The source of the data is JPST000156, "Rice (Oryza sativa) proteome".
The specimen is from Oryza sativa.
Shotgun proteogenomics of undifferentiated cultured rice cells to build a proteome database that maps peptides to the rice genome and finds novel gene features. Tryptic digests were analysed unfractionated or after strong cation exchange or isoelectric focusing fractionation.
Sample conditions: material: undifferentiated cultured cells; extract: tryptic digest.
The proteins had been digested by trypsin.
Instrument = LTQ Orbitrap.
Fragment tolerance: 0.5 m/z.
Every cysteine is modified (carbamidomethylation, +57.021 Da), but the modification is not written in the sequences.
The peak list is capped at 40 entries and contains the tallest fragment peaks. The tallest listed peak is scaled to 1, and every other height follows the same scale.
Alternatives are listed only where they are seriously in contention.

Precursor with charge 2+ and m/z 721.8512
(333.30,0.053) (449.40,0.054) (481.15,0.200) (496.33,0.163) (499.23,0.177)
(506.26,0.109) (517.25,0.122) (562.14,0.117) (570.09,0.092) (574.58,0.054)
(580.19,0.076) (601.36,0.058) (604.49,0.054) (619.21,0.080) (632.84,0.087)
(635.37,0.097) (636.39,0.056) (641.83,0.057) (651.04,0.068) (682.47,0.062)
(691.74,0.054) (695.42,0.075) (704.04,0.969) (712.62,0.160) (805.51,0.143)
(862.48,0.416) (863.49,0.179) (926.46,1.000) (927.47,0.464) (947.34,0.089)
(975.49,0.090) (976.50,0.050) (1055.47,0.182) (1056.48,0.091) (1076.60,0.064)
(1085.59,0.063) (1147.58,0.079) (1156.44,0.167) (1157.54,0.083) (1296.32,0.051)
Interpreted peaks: 333.30: y3, 496.33: y4, 499.23: b6-H2O, 517.25: b6, 641.83: y11-H2O^2, 651.04: y11^2, 682.47: y5, 712.62: prec-H2O^2, 926.46: y7, 927.47: y7 13C, 947.34: b9, 1055.47: y8, 1056.48: y8 13C, 1156.44: y9, 1157.54: y9 13C, 1296.32: b12
Sequence: AAGSTEPFWYSVK
Chance of being right: 0.99
Also possible: none close
Mods: none
Chemical formula: C68H95N15O20
Mass error: +0.0 ppm
Matched intensity: 47%
Cleavages seen: 8 of 12
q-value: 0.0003
Order not shown by the fragments: G3-S4, P7-F8, S11-V12